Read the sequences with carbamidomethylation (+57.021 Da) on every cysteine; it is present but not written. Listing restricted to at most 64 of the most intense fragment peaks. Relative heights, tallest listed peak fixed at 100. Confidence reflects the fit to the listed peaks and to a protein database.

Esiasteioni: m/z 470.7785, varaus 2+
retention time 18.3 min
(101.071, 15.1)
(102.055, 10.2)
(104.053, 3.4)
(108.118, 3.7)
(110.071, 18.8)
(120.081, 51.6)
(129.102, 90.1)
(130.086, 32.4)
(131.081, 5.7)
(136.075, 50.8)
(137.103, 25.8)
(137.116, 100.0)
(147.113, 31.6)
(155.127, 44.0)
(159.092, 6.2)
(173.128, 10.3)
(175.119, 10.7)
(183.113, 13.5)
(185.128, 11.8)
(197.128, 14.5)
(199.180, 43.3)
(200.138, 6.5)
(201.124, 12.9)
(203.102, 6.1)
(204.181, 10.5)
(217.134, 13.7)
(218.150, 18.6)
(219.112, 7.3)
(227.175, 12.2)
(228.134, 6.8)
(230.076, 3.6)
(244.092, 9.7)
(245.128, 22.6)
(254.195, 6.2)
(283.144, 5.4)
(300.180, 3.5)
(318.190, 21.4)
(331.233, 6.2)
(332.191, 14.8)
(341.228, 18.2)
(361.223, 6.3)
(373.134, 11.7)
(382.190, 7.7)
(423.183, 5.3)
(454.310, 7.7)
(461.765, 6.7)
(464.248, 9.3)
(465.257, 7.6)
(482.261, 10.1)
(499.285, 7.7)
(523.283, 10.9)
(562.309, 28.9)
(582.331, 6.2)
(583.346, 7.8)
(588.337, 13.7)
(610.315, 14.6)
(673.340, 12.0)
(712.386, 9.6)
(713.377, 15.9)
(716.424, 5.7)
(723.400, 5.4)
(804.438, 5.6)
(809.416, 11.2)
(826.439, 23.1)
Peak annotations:
y1 +K	147.113
y2 +A	218.150
y3 +L	331.233
y5 +EQ	588.337
y6 +K	716.424
b4	482.261
b5 +Q	610.315
b6 +L	723.400
y1-H2O	129.102
y1-NH3	130.086
y2-H2O	200.138
y2-NH3	201.124
b4-H2O	464.248
a2	197.128
prec-H2O(2+)	461.765
imm(Q)	101.071
imm(E)	102.055
Peptide matches:
* (-17.03)-QLKEQLAK | 99%
Chemical formula: C42H73N11O13; Error: +3.7 ppm; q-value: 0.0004; Measured neutral mass: 939.542 Da; Residues the ladder does not order: Q1-L2

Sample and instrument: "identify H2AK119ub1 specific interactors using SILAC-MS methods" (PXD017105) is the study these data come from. Material from Homo sapiens was analysed. Sample details: strain: HEK293T; material: nuclear extract pull-down; extract: mononucleosome pull-down, in-gel digest; bait: H2AK119ub1 mononucleosome and unmodified H2A mononucleosome mixed. Digestion: trypsin. Mass spectrometer: Q Exactive. Fragmentation method: HCD.